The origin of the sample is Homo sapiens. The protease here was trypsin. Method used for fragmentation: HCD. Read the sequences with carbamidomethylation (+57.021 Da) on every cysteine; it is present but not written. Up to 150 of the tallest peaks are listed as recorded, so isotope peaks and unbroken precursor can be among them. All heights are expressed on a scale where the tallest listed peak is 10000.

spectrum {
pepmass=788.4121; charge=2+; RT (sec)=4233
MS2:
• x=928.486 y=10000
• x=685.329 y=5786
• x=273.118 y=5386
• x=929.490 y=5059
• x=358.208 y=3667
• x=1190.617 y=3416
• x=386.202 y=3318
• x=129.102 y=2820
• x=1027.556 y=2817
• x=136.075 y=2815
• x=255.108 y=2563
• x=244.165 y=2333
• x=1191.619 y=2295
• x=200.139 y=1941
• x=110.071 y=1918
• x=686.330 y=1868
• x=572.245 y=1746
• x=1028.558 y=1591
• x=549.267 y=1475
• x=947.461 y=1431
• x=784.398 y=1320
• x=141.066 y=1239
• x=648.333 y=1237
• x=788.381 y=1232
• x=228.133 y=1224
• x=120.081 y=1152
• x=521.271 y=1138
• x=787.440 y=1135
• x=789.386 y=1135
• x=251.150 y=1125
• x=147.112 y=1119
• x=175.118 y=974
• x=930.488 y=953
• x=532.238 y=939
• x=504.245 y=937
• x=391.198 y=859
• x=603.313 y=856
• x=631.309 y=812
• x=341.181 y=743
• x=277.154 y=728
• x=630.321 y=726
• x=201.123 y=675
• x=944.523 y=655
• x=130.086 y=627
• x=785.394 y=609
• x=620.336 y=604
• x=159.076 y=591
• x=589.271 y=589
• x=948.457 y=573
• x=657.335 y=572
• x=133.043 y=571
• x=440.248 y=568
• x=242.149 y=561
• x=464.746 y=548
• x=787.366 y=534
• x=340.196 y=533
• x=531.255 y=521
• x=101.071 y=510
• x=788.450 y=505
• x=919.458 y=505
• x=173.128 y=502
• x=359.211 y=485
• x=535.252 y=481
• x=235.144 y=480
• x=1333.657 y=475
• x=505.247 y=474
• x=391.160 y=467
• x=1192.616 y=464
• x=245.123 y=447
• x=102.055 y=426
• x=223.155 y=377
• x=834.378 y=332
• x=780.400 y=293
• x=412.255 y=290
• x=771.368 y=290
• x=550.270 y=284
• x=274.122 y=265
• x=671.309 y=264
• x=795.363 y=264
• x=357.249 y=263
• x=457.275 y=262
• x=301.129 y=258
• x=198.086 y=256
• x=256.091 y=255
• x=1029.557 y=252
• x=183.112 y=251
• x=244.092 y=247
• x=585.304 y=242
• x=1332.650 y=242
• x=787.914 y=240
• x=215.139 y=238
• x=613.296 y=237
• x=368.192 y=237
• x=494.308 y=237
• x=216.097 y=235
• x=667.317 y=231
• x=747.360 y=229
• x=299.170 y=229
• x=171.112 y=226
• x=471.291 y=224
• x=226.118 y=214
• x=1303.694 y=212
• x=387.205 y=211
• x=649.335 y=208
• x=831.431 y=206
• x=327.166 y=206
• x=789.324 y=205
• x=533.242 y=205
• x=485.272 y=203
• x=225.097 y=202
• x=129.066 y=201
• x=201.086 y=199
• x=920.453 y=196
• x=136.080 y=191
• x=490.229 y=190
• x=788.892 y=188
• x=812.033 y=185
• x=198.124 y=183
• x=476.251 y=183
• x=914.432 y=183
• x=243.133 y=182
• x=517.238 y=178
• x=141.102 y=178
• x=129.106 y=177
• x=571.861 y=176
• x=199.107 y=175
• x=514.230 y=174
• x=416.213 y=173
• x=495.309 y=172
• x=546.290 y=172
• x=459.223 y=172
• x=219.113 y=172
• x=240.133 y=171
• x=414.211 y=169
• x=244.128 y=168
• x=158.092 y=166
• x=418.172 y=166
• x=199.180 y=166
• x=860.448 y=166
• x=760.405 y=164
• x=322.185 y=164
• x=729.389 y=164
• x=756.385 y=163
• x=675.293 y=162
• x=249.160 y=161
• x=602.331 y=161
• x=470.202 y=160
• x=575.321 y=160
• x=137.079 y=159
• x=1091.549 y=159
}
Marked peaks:
y(1): 147.112
y(2): 244.165
y(3): 357.249
y(4): 494.308
y(7): 831.431
y(8): 928.486
y(8) 2+: 464.746
y(9): 1027.556
y(10): 1190.617
y(11): 1303.694
b(2): 159.076
b(3): 273.118
b(4): 386.202
b(5): 549.267
b(6): 648.333
b(9): 919.458
b(12): 1332.650
y(1)-H2O: 129.102
y(1)-NH3: 130.086
b(2)-H2O: 141.066
b(3)-H2O: 255.108
b(3)-NH3: 256.091
b(4)-H2O: 368.192
b(5)-H2O: 531.255
b(5)-NH3: 532.238
b(6)-H2O: 630.321
b(6)-NH3: 631.309
a(3): 245.123
a(4): 358.208
a(5): 521.271
a(6): 620.336
int(TN-H2O): 198.086
int(NI-CO): 200.139
int(TN): 216.097
int(HL-CO): 223.155
int(NI): 228.133
int(IY-CO): 249.160
int(HL): 251.150
int(IY): 277.154
int(YH): 301.129
int(NIY): 391.198
int(YHL): 414.211
int(PSSYH): 572.245
int(PSSYHL): 685.329
imm. H: 110.071
imm. Y: 136.075
imm. Y isotope: 137.079
b(3) isotope: 274.122
a(4) isotope: 359.211
b(4) isotope: 387.205
b(5)-NH3 isotope: 533.242
b(5) isotope: 550.270
b(6) isotope: 649.335
int(PSSYHL) isotope: 686.330
b(9) isotope: 920.453
y(8) isotope: 929.490
y(8) 2nd isotope: 930.488
y(9) isotope: 1028.558
y(9) 2nd isotope: 1029.557
y(10) isotope: 1191.619
y(10) 2nd isotope: 1192.616
Hits:
1. GTNIYVPSSYHLPK (99%)
Precursor error: +0.2 ppm | Share of listed intensity explained: 72% | Protein: SMC5-SMC6 complex localization factor protein 2 (SLF2, Q8IX21) | Protein's organism: Homo sapiens | Neutral mass: 1574.810 Da